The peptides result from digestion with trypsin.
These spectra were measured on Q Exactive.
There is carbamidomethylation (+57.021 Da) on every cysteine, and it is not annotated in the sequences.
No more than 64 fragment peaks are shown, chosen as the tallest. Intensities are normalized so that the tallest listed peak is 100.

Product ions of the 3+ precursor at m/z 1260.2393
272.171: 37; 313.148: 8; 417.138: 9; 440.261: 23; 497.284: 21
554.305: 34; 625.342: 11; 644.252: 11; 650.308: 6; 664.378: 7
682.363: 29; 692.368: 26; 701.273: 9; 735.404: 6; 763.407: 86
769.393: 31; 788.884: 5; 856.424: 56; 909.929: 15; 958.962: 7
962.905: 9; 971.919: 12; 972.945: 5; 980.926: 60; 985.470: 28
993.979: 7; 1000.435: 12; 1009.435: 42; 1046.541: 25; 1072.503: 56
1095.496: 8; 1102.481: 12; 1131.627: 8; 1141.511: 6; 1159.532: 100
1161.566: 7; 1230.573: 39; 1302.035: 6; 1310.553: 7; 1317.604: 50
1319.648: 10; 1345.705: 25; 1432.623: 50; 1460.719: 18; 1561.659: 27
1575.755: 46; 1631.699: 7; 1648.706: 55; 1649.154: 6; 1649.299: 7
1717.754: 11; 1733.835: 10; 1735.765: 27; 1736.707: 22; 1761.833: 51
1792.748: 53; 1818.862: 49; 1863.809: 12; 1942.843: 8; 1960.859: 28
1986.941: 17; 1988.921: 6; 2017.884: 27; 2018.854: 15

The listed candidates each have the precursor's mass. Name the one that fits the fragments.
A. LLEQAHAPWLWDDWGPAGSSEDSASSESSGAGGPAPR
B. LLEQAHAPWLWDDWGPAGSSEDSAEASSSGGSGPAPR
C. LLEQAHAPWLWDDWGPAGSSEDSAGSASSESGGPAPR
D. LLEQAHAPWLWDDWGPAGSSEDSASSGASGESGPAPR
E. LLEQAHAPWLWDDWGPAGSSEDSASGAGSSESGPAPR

A
Number of matched b and y ions: 35 for A, 29 for B, 30 for C, 31 for D and 30 for E.

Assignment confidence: 0.99
What each peak is: [(1159.532, "y13"), (763.407, "b7"), (980.926, "y22^2"), (1072.503, "y12"), (856.424, "y10"), (1648.706, "y18"), (1792.748, "y20"), (1761.833, "b14"), (1432.623, "y16"), (1317.604, "y15"), (1818.862, "b15"), (1575.755, "b13"), (1009.435, "y23^2"), (1230.573, "y14"), (272.171, "y2"), (554.305, "y6"), (769.393, "y9"), (682.363, "y8"), (1960.859, "y22"), (985.470, "y11"), (2017.884, "y23"), (1561.659, "y17"), (692.368, "b6"), (1345.705, "b11"), (1046.541, "b9"), (440.261, "y4"), (497.284, "y5"), (1460.719, "b12"), (1986.941, "b17"), (909.929, "b15^2"), (971.919, "y22-H2O^2"), (1863.809, "y21"), (1000.435, "y23-H2O^2"), (1102.481, "y24^2"), (625.342, "y7"), (1733.835, "a14"), (417.138, "int WDD"), (313.148, "int PAGS"), (1942.843, "y22-H2O"), (1310.553, "y27^2"), (664.378, "a6"), (993.979, "b17^2"), (1631.699, "y18-NH3"), (1302.035, "y27-NH3^2"), (1141.511, "y13-H2O"), (650.308, "y15-H2O^2")]